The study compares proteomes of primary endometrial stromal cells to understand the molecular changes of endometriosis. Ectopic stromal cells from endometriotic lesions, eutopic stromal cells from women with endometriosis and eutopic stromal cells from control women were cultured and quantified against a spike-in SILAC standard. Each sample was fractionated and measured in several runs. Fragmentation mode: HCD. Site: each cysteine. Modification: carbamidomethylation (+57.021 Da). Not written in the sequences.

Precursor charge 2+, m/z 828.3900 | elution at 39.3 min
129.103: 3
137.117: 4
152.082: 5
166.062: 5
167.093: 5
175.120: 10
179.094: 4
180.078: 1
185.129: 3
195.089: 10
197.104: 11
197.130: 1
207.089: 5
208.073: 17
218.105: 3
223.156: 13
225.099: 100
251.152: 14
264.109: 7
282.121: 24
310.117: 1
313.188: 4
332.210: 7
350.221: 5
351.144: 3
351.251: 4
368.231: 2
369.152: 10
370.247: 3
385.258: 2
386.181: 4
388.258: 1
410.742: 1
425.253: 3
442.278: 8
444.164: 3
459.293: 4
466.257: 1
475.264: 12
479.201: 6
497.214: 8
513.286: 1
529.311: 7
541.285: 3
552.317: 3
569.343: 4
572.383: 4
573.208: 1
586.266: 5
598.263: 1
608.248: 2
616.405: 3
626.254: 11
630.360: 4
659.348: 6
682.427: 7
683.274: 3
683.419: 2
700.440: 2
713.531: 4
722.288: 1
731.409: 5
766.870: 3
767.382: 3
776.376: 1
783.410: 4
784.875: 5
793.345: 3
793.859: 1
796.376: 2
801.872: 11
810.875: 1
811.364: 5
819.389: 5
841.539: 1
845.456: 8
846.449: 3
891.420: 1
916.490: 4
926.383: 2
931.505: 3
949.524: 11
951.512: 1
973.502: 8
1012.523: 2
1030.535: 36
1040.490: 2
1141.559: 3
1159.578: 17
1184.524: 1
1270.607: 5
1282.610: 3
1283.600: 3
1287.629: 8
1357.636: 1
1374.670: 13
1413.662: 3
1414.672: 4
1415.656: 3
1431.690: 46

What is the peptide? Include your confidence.
SHGSQEGGANTTSGPIR (prob. 99%)

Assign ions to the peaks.
167.093: HG-CO internal; 175.120: y(1); 195.089: HG internal; 197.104: a(2); 207.089: b(2)-H2O; 225.099: b(2); 264.109: b(3)-H2O; 282.121: b(3); 351.144: b(4)-H2O; 368.231: y(3)-NH3; 369.152: b(4); 385.258: y(3); 425.253: y(4)-NH3; 442.278: y(4); 479.201: b(5)-H2O; 497.214: b(5); 529.311: y(5); 598.263: a(6); 608.248: b(6)-H2O; 626.254: b(6); 630.360: y(6); 683.274: b(7); 722.288: b(8)-H2O; 731.409: y(7); 776.376: y(16)-NH3(2+); 784.875: y(16)(2+); 819.389: precursor-H2O(2+); 845.456: y(8); 916.490: y(9); 973.502: y(10); 1012.523: y(11)-H2O; 1030.535: y(11); 1141.559: y(12)-H2O; 1159.578: y(12); 1270.607: y(13)-NH3; 1287.629: y(13); 1357.636: y(14)-NH3; 1374.670: y(14); 1413.662: y(15)-H2O; 1414.672: y(15)-NH3; 1431.690: y(15)

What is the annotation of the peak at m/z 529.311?
For m/z 529.311, the assignment is y(5): the last 5 residues (SGPIR), charge 1+.

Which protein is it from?
CD44 antigen (CD44, P16070), residues 627 to 643.